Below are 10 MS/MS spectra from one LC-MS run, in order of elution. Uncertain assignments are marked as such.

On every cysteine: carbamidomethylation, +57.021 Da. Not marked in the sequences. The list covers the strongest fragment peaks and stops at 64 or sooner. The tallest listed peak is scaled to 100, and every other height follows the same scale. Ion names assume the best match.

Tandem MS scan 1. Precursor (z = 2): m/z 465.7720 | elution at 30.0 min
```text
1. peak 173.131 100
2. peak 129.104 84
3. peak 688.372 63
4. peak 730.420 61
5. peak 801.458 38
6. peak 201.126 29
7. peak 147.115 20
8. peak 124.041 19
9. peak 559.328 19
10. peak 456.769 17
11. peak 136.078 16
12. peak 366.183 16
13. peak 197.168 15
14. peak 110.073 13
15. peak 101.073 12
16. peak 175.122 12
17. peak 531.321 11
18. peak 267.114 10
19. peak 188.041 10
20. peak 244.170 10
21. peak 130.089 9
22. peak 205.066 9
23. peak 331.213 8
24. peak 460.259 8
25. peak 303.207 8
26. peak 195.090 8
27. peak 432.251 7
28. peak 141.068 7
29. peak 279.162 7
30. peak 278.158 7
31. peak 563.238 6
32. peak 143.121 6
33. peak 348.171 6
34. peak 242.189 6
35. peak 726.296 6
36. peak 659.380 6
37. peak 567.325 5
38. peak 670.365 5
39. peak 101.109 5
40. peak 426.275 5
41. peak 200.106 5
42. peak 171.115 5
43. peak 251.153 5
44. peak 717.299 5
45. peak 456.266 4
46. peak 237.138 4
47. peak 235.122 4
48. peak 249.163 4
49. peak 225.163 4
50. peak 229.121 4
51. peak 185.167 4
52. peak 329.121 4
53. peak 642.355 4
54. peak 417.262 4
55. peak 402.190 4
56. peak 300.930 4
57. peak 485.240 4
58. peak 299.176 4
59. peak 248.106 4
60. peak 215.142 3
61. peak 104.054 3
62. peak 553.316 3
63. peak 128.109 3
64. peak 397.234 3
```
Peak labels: 147.115 -> y_1 +K | 303.207 -> y_3 +GV | 432.251 -> y_4 +E | 531.321 -> y_5 +V | 659.380 -> y_6 +Q | 730.420 -> y_7 +A | 201.126 -> b_2 +TV | 129.104 -> y_1-H2O | 130.089 -> y_1-NH3 | 642.355 -> y_6-NH3 | 173.131 -> a_2 | 244.170 -> a_3 | 456.769 -> parent-H2O(2+) | 299.176 -> int VAQ | 101.073 -> Imm-Q | 101.109 -> Imm-K
Top hit: TVAQVEGVK
Confidence: almost certain
Modifications: none | Monoisotopic mass: 929.5182 Da

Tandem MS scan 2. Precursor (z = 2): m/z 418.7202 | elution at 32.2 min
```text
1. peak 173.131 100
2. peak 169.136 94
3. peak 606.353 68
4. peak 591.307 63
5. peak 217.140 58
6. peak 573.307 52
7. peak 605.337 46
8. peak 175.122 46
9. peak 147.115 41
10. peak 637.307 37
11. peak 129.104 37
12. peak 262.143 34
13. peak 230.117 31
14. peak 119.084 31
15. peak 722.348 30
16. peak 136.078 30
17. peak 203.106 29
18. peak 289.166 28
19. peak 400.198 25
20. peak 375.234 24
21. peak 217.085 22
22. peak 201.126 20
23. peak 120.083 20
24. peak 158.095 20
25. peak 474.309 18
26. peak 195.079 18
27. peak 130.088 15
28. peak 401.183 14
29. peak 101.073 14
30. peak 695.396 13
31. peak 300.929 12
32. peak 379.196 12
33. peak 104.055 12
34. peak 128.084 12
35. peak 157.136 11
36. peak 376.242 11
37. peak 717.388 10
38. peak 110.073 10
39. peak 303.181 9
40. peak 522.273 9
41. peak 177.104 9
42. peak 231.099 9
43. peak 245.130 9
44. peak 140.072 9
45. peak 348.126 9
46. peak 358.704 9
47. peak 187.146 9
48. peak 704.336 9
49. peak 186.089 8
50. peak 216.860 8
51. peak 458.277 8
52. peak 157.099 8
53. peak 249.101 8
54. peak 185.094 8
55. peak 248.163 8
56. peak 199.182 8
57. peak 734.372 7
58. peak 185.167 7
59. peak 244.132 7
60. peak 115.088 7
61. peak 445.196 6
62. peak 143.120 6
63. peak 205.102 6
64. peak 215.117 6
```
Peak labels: 147.115 -> y_1 +K | 262.143 -> y_2 +D | 591.307 -> y_5 +SEI | 722.348 -> y_6 +M | 129.104 -> y_1-H2O | 130.088 -> y_1-NH3 | 244.132 -> y_2-H2O | 704.336 -> y_6-H2O | 217.140 -> a_2 | 348.126 -> int MSE | 445.196 -> int SEID | 104.055 -> Imm-M
Top hit: LMSEIDK picked at isotope +1
Confidence: almost certain
Modifications: none | Monoisotopic mass: 834.4157 Da | From protein: Cyclic-di-AMP phosphodiesterase (cdnD, A0A1D2KFL5) | Position in protein: 388-394

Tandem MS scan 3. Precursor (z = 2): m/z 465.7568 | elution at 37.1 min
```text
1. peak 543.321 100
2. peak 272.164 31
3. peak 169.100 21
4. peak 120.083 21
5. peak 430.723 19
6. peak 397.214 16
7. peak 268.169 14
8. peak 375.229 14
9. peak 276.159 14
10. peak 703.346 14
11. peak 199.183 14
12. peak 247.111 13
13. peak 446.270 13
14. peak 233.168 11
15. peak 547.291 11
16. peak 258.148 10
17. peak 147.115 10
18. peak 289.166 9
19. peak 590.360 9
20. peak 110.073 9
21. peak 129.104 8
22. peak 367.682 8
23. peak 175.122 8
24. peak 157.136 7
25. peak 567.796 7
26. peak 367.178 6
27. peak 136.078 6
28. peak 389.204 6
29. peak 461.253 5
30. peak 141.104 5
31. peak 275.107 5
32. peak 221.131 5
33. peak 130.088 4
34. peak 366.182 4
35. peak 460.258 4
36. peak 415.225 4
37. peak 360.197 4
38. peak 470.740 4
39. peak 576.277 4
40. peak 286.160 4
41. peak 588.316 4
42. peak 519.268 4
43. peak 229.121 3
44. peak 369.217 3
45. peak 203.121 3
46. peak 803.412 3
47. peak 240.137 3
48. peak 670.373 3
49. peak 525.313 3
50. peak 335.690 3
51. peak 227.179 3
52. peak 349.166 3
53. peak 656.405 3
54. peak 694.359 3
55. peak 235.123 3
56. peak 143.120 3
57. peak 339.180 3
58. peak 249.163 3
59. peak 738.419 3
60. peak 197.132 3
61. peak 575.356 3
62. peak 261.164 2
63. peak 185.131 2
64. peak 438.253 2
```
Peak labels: 147.115 -> y_1 +K | 276.159 -> y_2 +E | 375.229 -> y_3 +V | 446.270 -> y_4 +A | 543.321 -> y_5 +P | 272.164 -> y_5(2+) | 656.405 -> y_6 +I | 275.107 -> b_2 +[-18.0106]-EY | 129.104 -> y_1-H2O | 130.088 -> y_1-NH3 | 258.148 -> y_2-H2O | 525.313 -> y_5-H2O | 247.111 -> a_2 | 360.197 -> a_3 | 141.104 -> int PA-CO | 169.100 -> int PA | 229.121 -> int VE | 268.169 -> int PAV | 397.214 -> int PAVE | 136.078 -> Imm-Y
Top hit: [-18.0106]-EYIPAVEK
Confidence: more likely than not

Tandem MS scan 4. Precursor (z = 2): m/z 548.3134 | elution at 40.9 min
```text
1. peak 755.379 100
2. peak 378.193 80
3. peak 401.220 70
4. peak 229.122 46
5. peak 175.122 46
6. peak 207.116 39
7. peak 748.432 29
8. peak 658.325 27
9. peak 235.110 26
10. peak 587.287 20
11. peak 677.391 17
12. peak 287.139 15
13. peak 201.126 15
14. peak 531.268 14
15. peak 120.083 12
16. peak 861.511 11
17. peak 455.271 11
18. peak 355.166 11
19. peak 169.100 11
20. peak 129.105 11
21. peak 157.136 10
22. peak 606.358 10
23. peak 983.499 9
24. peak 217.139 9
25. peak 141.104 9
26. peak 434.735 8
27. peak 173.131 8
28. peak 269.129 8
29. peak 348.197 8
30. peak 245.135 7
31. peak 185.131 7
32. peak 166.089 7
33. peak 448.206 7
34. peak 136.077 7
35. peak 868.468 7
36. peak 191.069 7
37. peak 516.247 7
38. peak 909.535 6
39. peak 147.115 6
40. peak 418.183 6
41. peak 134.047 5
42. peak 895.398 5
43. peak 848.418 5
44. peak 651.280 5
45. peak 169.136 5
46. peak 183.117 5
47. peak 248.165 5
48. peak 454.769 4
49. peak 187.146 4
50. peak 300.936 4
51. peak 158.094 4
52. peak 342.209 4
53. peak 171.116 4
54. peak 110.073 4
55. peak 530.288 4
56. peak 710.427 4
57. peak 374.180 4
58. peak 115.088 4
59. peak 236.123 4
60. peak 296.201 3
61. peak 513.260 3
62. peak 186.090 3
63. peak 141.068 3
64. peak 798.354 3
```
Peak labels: 147.115 -> y_1 +K | 248.165 -> y_2 +T | 606.358 -> y_6 | 677.391 -> y_7 +A | 748.432 -> y_8 +A | 861.511 -> y_9 +I | 235.110 -> b_2 +SF | 348.197 -> b_3 +I | 129.105 -> y_1-H2O | 401.220 -> b_4-H2O | 207.116 -> a_2 | 287.139 -> int AAGS | 120.083 -> Imm-F
Top hit: SFIAAGSTITK
Confidence: almost certain
Modifications: none | Monoisotopic mass: 1094.5972 Da | From protein: Bifunctional protein GlmU (glmU, A0A1D2LGS4) | Position in protein: 419-429

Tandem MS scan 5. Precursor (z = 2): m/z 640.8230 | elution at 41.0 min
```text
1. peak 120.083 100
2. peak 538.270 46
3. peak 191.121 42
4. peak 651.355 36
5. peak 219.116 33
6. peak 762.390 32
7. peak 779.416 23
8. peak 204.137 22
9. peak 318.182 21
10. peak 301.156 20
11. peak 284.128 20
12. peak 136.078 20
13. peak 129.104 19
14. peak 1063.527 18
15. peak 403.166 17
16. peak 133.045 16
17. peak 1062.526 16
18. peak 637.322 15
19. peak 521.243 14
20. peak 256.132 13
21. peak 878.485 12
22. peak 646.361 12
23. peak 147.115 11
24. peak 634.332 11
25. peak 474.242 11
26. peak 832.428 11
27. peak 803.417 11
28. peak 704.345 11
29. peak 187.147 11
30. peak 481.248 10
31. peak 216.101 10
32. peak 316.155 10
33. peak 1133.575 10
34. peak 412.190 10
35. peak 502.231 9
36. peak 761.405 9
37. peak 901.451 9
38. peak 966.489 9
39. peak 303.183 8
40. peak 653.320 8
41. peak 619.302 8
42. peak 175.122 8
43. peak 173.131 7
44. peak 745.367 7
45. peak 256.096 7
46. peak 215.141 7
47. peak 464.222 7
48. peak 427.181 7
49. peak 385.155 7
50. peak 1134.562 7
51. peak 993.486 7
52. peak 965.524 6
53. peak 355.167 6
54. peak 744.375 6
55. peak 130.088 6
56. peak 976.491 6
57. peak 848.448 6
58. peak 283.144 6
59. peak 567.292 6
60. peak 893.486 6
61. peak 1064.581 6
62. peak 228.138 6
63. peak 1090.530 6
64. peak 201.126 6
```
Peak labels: 147.115 -> y_1 +K | 204.137 -> y_2 +G | 318.182 -> y_3 +N | 481.248 -> y_4 +Y | 538.270 -> y_5 +G | 651.355 -> y_6 +L | 779.416 -> y_7 +Q | 878.485 -> y_8 +V | 1133.575 -> y_11 +ASD[-18.0106] | 567.292 -> y_11(2+) | 219.116 -> b_2 +FA | 403.166 -> b_4 +SD[-18.0106] | 129.104 -> y_1-H2O | 130.088 -> y_1-NH3 | 301.156 -> y_3-NH3 | 464.222 -> y_4-NH3 | 521.243 -> y_5-NH3 | 634.332 -> y_6-NH3 | 762.390 -> y_7-NH3 | 385.155 -> b_4-H2O | 191.121 -> a_2 | 228.138 -> int VQ | 256.096 -> int ASD[-18.0106] | 284.128 -> int SD[-18.0106]V | 355.167 -> int ASD[-18.0106]V | 412.190 -> int SD[-18.0106]VQ | 120.083 -> Imm-F | 136.078 -> Imm-Y
Top hit: FASD[-18.0106]VQLGYNGK
Confidence: about even
Other candidates: FAS[-18.0106]DVQLGYNGK (less likely)
Same sequence; the site is what is uncertain.
From protein: Phosphocarrier protein HPr (ptsH, A0A1D2KKG1) | Position in protein: 29-40

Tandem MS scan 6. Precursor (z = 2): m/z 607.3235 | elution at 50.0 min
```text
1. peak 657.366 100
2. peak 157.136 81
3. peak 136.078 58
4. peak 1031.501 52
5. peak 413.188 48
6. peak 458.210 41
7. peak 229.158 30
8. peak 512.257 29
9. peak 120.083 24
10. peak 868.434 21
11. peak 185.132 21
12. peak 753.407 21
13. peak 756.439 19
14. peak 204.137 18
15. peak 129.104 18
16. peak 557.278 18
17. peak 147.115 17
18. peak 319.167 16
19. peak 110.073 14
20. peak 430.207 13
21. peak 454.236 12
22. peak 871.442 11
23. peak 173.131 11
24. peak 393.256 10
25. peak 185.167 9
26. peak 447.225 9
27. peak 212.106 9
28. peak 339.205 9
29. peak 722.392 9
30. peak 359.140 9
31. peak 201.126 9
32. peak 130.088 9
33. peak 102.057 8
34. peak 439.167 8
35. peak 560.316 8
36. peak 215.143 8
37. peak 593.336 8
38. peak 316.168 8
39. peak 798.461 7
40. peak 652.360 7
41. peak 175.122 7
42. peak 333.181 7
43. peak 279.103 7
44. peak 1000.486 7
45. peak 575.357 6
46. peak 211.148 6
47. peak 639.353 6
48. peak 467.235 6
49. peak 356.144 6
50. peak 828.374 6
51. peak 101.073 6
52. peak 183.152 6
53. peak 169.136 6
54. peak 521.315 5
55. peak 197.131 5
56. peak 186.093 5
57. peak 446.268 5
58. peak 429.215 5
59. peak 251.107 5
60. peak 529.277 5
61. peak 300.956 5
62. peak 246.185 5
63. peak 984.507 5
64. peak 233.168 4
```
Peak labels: 147.115 -> y_1 +K | 204.137 -> y_2 +G | 319.167 -> y_3 +D | 447.225 -> y_4 +Q | 560.316 -> y_5 +L | 657.366 -> y_6 +P | 756.439 -> y_7 +V | 458.210 -> b_4 | 557.278 -> b_5 +V | 129.104 -> y_1-H2O | 130.088 -> y_1-NH3 | 429.215 -> y_4-H2O | 639.353 -> y_6-H2O | 316.168 -> a_3 | 339.205 -> int PLQ | 359.140 -> int D[-18.0106]FN | 454.236 -> int PLQD | 101.073 -> Imm-Q | 120.083 -> Imm-F
Top hit: VD[-18.0106]FNVPLQDGK
Confidence: highly likely
Modifications: dehydration on D2 | Monoisotopic mass: 1212.6139 Da | From protein: Phosphoglycerate kinase (pgk, A0A1D2KJJ8) | Position in protein: 20-30

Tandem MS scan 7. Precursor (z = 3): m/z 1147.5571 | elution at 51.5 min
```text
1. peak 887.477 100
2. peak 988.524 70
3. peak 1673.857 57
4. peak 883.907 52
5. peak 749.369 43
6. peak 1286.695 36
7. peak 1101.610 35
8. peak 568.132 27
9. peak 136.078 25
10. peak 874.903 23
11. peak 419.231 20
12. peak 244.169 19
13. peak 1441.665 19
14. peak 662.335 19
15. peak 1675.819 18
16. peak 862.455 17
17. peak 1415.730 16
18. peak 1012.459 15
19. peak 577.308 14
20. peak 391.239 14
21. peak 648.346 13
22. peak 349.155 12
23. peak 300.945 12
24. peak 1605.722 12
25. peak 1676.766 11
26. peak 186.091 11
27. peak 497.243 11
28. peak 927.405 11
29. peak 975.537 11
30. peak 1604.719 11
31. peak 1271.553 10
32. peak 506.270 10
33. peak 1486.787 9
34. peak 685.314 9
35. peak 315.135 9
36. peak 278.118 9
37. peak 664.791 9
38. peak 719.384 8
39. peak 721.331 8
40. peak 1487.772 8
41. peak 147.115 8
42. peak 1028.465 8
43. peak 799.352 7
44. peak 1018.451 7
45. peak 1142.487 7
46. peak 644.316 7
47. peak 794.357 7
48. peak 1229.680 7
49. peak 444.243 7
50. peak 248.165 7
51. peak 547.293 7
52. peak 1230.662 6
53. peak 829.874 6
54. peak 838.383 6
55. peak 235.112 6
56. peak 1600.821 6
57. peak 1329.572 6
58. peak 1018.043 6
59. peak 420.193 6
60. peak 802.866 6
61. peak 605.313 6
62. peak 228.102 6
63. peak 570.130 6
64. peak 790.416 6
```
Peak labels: 147.115 -> y_1 +K | 244.169 -> y_2 +P | 391.239 -> y_3 +F | 506.270 -> y_4 +D | 577.308 -> y_5 +A | 648.346 -> y_6 +A | 719.384 -> y_7 +A | 790.416 -> y_8 +A | 887.477 -> y_9 +P | 444.243 -> y_9(2+) | 988.524 -> y_10 +T | 1101.610 -> y_11 +L | 1229.680 -> y_12 +Q | 1286.695 -> y_13 +G | 1415.730 -> y_14 +E | 1486.787 -> y_15 +A | 1600.821 -> y_16 +N | 685.314 -> b_6 | 799.352 -> b_7 +N | 927.405 -> b_8 +Q | 1028.465 -> b_9 +T | 1271.553 -> b_11 +NE | 664.791 -> b_12(2+) +G | 1441.665 -> b_13 +L | 721.331 -> b_13(2+) | 1604.719 -> b_14 +Y | 802.866 -> b_14(2+) | 838.383 -> b_15(2+) +A | 1012.459 -> b_18(2+) +YNA | 794.357 -> b_14-NH3(2+) | 829.874 -> b_15-NH3(2+) | 278.118 -> a_3 | 186.091 -> int NA | 235.112 -> int YA | 315.135 -> int NAE | 349.155 -> int AYN | 420.193 -> int AYNA | 497.243 -> int PAAAAD | 136.078 -> Imm-Y | 1605.722 -> b_14 13C
Top hit: SSMEHLNQTNEGLYAYNAEGQLTPAAAADFPK picked at isotope +2
Confidence: almost certain
Modifications: none | Monoisotopic mass: 3437.5834 Da

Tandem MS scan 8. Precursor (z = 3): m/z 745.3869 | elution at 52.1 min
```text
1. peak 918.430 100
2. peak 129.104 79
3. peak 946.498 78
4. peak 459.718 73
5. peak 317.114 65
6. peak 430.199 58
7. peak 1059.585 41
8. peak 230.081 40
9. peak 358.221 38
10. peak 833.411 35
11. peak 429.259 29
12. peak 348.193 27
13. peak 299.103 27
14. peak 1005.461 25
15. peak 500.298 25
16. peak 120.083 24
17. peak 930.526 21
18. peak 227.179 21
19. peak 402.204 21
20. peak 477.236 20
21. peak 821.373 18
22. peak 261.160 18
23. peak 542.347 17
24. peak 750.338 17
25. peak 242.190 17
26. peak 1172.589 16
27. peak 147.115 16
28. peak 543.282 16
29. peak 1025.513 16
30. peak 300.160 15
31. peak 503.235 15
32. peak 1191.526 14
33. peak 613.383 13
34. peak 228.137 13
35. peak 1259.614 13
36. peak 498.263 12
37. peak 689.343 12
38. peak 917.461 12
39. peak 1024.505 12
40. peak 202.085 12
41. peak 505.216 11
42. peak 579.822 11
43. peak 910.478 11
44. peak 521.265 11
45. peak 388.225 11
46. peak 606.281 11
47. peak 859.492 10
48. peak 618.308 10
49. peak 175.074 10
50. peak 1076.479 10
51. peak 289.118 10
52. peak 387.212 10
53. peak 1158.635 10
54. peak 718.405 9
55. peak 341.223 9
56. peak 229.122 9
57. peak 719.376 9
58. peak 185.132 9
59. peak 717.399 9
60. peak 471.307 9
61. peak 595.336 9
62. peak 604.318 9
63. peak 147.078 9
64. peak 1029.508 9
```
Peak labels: 147.115 -> y_1 +K | 521.265 -> y_5 | 750.338 -> y_7 +ND | 821.373 -> y_8 +A | 918.430 -> y_9 +P | 459.718 -> y_9(2+) | 1005.461 -> y_10 +S | 503.235 -> y_10(2+) | 1191.526 -> y_12 +DA | 242.190 -> b_2 +IK | 859.492 -> b_7 | 930.526 -> b_8 +A | 1158.635 -> b_10 +LD | 579.822 -> b_10(2+) | 129.104 -> y_1-H2O | 402.204 -> y_4-H2O | 300.160 -> int ALD | 505.216 -> int PEMF | 618.308 -> int PEMFI | 689.343 -> int PEMFIA | 120.083 -> Imm-F
Top hit: IKPEMFIALDASPANDTTGDK
Confidence: almost certain
Modifications: none | Monoisotopic mass: 2233.0936 Da

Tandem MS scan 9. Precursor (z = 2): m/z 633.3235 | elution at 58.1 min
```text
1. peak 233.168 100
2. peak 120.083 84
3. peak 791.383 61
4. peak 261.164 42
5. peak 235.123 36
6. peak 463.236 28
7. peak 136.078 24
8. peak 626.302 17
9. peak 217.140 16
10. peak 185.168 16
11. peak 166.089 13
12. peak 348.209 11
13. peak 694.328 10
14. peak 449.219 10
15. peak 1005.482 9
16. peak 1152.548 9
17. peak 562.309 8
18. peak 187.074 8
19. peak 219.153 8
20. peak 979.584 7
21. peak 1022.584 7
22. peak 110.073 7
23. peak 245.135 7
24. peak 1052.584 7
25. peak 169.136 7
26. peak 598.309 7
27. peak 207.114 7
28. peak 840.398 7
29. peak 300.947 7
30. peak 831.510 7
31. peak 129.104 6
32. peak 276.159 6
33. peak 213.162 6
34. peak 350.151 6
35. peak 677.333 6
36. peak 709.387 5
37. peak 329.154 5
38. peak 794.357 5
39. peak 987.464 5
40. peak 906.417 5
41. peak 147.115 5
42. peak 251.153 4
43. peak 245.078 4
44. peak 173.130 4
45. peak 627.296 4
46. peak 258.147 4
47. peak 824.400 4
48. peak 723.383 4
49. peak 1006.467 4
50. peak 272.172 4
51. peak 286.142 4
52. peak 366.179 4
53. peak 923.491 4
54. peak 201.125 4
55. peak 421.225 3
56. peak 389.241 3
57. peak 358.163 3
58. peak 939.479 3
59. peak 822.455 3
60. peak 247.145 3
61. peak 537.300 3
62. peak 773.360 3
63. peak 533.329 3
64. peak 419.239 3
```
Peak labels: 166.089 -> y_1 +F | 329.154 -> y_2 +Y | 694.328 -> y_5 +HID | 791.383 -> y_6 +P | 906.417 -> y_7 +D | 1005.482 -> y_8 +V | 1152.548 -> y_9 +F | 261.164 -> b_2 +IF | 822.455 -> b_7 | 987.464 -> y_8-H2O | 233.168 -> a_2 | 235.123 -> int PH | 251.153 -> int HI | 348.209 -> int PHI | 350.151 -> int DPH | 366.179 -> int HID | 449.219 -> int VDPH | 463.236 -> int DPHI | 626.302 -> int PHIDY | 110.073 -> Imm-H | 120.083 -> Imm-F | 136.078 -> Imm-Y
Top hit: IFVDPHIDYF
Confidence: almost certain
Modifications: none | Monoisotopic mass: 1264.6128 Da | From protein: DNA-binding response regulator (BTBSAS_60094, A0A1D2KG87) | Position in protein: 117-126

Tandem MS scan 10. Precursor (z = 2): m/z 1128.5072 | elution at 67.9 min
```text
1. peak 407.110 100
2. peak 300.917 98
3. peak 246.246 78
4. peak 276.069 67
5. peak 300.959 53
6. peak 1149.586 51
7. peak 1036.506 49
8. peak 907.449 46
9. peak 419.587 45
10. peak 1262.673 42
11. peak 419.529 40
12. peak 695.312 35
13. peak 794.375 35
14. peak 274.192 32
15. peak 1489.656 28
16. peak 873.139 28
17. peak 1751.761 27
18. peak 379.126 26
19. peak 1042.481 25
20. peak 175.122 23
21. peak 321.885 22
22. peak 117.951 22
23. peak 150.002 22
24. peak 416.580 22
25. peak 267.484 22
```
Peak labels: 175.122 -> y_1 +R | 274.192 -> y_2 +V | 695.312 -> y_5 +EM[+31.9898]E | 794.375 -> y_6 +V | 907.449 -> y_7 +L | 1036.506 -> y_8 +E | 1149.586 -> y_9 +L | 1262.673 -> y_10 +L | 276.069 -> b_2 +CD | 407.110 -> b_3 +M
Top hit: CDMVDDEELLELVEM[+31.9898]EVR
Confidence: highly likely
Modifications: dioxidation on M15 | Monoisotopic mass: 2254.9644 Da | From protein: Elongation factor Tu (tuf, A0A1D2KGU1) | Position in protein: 138-155

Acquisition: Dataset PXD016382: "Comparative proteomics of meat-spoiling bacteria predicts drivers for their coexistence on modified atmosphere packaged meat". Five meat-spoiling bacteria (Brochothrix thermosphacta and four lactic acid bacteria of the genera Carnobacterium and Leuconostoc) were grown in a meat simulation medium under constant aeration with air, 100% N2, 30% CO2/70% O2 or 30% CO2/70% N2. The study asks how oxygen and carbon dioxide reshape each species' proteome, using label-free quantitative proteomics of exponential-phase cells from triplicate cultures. Experimental condition: material: bacterial cells; medium: meat simulation medium; time: exponential growth phase. For digestion, trypsin was used. Instrument: Q Exactive HF-X, HCD.